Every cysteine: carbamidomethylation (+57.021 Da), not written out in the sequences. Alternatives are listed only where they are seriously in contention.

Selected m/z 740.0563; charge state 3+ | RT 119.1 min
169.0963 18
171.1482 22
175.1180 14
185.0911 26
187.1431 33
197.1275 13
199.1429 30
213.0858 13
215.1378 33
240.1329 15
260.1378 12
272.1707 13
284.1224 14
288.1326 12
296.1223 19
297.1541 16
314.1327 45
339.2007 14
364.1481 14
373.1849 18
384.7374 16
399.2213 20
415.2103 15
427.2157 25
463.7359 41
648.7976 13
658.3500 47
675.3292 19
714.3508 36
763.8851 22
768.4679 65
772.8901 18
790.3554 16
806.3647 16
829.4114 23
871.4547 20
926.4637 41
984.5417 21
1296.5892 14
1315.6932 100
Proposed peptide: LTFDPSEIPSFSEPTAVKPR, fairly confident
Chemical formula: C101H156N24O32
Calculated mass: 2217.1317 Da
Error: +6.9 ppm
Explained intensity: 50%
Protein match: Phosphoribosylformylglycinamidine synthase (PFAS, A0A671VX58)
Position in protein: 1100-1119
Species: Sparus aurata
Fragment annotation:
175.12 → y1
187.14 → a2
197.13 → b2-H2O
215.14 → b2
272.17 → y2
296.12 → PSE-H2O internal
314.13 → PSE internal
364.15 → TFD internal
384.74 → y7²⁺
427.22 → PSEI internal
658.35 → y12²⁺
768.47 → y7
790.36 → b7
871.45 → y16²⁺
984.54 → y9
1315.69 → y12

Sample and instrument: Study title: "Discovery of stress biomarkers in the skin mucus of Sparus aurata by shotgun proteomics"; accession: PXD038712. Sample from Sparus aurata. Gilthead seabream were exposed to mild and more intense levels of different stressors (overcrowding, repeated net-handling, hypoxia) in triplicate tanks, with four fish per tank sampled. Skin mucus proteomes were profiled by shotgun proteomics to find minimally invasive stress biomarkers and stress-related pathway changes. Conditions of this sample: material: skin mucus; treatment: hypoxia. Peptides were produced with trypsin as the protease. The peptides were measured on Q Exactive.